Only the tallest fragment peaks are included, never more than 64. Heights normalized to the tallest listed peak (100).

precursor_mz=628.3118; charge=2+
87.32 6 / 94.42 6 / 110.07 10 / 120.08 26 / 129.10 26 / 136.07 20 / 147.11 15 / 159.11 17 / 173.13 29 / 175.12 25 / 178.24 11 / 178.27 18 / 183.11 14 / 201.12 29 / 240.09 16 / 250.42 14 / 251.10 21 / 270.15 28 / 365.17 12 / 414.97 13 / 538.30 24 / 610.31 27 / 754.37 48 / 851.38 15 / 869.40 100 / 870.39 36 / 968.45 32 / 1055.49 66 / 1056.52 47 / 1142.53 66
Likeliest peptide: ISSVDTDYSLR, near certain, 99%
Molecular formula: C53H86N14O21
Mass error: -0.1 ppm
Cleavages seen: 7 of 10
Observed mass: 1254.609 Da
Fragment annotation:
  136.07 imm. Y
  173.13 a2
  175.12 y1
  183.11 b2-H2O
  201.12 b2
  251.10 internal YS
  270.15 b3-H2O
  538.30 y4
  754.37 y6
  851.38 y7-H2O
  869.40 y7
  968.45 y8
  1055.49 y9
  1142.53 y10

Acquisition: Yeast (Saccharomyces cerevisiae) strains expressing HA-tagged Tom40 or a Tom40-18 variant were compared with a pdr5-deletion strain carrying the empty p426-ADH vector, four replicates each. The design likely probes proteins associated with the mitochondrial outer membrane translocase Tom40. Sample details: organism: Saccharomyces cerevisiae. Peptides were produced with trypsin as the protease. Fragment ions were generated by HCD.